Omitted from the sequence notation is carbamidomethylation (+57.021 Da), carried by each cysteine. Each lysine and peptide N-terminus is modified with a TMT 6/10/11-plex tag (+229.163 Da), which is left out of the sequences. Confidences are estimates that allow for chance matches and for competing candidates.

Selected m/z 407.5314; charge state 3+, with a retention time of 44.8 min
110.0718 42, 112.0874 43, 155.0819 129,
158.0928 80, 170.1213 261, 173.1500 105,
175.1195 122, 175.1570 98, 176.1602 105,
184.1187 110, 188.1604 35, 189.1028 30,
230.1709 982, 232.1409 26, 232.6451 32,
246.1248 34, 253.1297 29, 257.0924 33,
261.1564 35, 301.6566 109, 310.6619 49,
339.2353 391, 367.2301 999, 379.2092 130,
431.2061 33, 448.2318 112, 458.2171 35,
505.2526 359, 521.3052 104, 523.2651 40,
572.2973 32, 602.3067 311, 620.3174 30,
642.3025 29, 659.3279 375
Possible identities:
1. HPGPGS[Phospho]FGR - 0.99
Modifications: phosphorylation on S6
Formula: C48[13C]4H79N15[15N]O16P
Theoretical neutral mass: 1219.5702 Da
Share of listed intensity explained: 83%
Cleavages seen: 6 of 8
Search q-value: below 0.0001
Precursor neutral mass: 1219.572 Da
Residues the ladder does not order: P4-S6
Fragment annotation:
ion	m/z
immonium H	110.0718
immonium R-NH3	112.0874
int(PG)	155.0819
y1-NH3+	158.0928
y1+	175.1195
b1++	184.1187
whole tag	230.1709
y2+	232.1409
b2++	232.6451
y5-H3PO4++	253.1297
b3++	261.1564
y6-H3PO4++	301.6566
a1+	339.2353
b1+	367.2301
y3+	379.2092
y4-H3PO4+	448.2318
y5-H3PO4+	505.2526
b3+	521.3052
y6-H3PO4+	602.3067
y7-H3PO4+	659.3279

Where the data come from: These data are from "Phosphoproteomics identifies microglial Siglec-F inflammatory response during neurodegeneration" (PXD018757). The sample comes from Mus musculus. Experimental condition: method: TMT labelled, phosphopeptide enrichment, LC-MS/MS. Cleaved with trypsin. Peptide fragmentation: HCD.